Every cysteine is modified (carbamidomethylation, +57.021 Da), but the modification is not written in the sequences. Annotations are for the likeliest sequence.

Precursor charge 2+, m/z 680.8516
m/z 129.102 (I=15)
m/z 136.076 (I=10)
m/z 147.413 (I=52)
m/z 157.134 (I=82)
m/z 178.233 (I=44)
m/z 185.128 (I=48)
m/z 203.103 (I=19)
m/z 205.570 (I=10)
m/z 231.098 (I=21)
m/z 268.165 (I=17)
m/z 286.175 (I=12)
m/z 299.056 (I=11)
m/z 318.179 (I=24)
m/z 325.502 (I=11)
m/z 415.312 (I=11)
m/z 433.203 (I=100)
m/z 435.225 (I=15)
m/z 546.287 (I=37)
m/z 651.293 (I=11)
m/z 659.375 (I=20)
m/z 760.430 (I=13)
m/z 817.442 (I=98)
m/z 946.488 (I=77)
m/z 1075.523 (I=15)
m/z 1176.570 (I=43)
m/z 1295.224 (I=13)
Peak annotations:
- 129.102: y(1)-H2O
- 157.134: a(2)
- 185.128: b(2)
- 203.103: int(TE-CO)
- 231.098: int(TE)
- 268.165: b(3)-H2O
- 286.175: b(3)
- 318.179: y(3)
- 433.203: y(4)
- 546.287: y(5)
- 659.375: y(6)
- 760.430: y(7)
- 817.442: y(8)
- 946.488: y(9)
- 1075.523: y(10)
- 1176.570: y(11)
Matches:
  ALTEEGTLLDGNK (very high)
Intensity explained: 77% | Bonds covered: 9 of 12 | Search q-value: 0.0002 | Source protein: Uncharacterized protein LOC113493678 isoform X1 (LOC113493678, A0A7E5VGM4) | Protein's organism: Trichoplusia ni

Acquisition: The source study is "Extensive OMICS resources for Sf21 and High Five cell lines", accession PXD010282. Organisms in this study: Spodoptera frugiperda and Trichoplusia ni. Experimental condition: strain: High Five; material: cells; extract: tryptic peptides, high pH reversed-phase prefractionated; method: MaxQuant Andromeda peak list, HCD FTMS. Proteins were subjected to digestion with trypsin. Processing: isotope clusters collapsed and converted to charge 1; other peaks left as measured.